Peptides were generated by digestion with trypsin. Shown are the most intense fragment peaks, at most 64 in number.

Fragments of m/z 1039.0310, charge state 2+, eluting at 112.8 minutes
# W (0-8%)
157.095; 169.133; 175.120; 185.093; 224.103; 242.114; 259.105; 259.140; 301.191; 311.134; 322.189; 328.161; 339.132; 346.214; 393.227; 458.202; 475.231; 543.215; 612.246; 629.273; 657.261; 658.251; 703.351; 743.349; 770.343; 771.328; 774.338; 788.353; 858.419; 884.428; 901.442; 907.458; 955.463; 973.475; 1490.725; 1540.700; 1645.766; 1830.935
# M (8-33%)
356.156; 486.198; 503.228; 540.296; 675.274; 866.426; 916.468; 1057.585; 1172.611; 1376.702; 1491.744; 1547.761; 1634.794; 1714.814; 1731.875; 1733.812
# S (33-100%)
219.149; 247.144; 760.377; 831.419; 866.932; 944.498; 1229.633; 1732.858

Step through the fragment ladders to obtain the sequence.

The precursor at m/z 1039.0310, charge 2+, has a neutral mass of 2076.047 Da.

The y series goes from the C-terminus, and its starting value is water plus a proton (19.018):
y1 175.120: +156.102 = R
y2 322.189: +147.069 = F
y3 393.227: +71.038 = A
y4 540.296: +147.069 = F
y5 703.351: +163.055 = Y
y6 760.377: +57.026 = G
y7 831.419: +71.042 = A
y8 944.498: +113.079 = L/I
y9 1057.585: +113.087 = L/I
y10 1172.611: +115.026 = D
y11 1229.633: +57.022 = G
y12 1376.702: +147.069 = F
y14 1547.761: +171.059 = a gap that fits G + N (order open)
y15 1634.794: +87.033 = S
y17 1830.935: +196.141 = a gap that fits P + V (order open)
MH+ - last y ion: 246.12 = a gap that fits F + V, or M(+15.99) + V (order open)

Start at 1.007 (a proton) and follow the b series from the N-terminus:
b2 247.144: +246.137 = a gap that fits F + V (order open)
b3 346.214: +99.070 = V

The complement of y 1634.794 lies 97.05 from b 346.214: P

Putting the steps together: [gap 246.137]VPS[gap 171.059]FGDLLAGYFAFR. This is not a full sequence. L is written for L/I.

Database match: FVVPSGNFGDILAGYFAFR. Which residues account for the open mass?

246.137 Da is FV, whose residues add up to 246.137.
171.059 Da is GN, whose residues add up to 171.064.
The whole peptide comes to 2076.047 Da, against 2076.047 measured.

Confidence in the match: confident, 99%
Matched peaks:
247.144: b2
1229.633: y11
944.498: y8
219.149: a2
831.419: y7
760.377: y6
1057.585: y9
1731.875: y16
1376.702: y12
1547.761: y14
1714.814: y16-NH3
866.426: y16++
356.156: int. PSGN
1634.794: y15
1172.611: y10
540.296: y4
503.228: int. PSGNF
393.227: y3
175.120: y1
1830.935: y17
185.093: int. PS
703.351: y5
1490.725: y13
346.214: b3
322.189: y2
242.114: int. PSG
224.103: int. PSG-H2O
259.105: int. SGN
743.349: y6-NH3
907.458: y17-NH3++